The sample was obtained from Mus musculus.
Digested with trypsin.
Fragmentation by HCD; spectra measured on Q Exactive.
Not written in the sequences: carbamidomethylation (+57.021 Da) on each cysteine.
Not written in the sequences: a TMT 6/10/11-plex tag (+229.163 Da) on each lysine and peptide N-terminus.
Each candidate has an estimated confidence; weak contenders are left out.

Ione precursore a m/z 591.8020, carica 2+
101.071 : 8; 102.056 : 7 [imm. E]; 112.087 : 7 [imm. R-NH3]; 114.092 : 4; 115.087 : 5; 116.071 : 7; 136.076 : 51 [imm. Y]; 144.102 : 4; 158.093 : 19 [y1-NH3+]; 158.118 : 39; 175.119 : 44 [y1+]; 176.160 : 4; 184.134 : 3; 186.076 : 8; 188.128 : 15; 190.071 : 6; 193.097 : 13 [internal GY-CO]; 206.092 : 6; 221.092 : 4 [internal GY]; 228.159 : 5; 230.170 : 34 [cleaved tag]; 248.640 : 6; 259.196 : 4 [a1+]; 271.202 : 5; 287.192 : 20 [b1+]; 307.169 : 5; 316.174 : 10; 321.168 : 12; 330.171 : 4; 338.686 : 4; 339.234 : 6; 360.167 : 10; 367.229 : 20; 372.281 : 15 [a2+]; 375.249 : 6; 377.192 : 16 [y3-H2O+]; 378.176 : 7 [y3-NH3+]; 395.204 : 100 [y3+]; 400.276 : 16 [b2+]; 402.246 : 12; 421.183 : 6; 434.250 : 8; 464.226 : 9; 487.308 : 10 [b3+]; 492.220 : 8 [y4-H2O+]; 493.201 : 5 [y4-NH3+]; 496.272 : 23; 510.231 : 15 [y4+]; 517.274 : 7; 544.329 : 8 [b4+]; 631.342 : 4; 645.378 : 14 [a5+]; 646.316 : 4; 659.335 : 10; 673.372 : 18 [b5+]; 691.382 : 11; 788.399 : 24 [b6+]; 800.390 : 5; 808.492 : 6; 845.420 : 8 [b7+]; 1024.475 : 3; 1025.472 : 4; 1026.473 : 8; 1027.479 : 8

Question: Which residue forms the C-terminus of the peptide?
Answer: Arginine, symbol R.

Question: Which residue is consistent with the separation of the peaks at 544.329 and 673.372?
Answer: It works out to 129.043, which fits glutamate (E) (residue mass 129.043).

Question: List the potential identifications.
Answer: GISGEDGYR
Posterior probability: 0.99

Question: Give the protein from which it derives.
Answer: Collagen alpha-3(VI) chain (Col6a3, E9PWQ3), residues 2050 to 2058.

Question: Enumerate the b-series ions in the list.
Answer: b1, b2, b3, b4, b5, b6 and b7.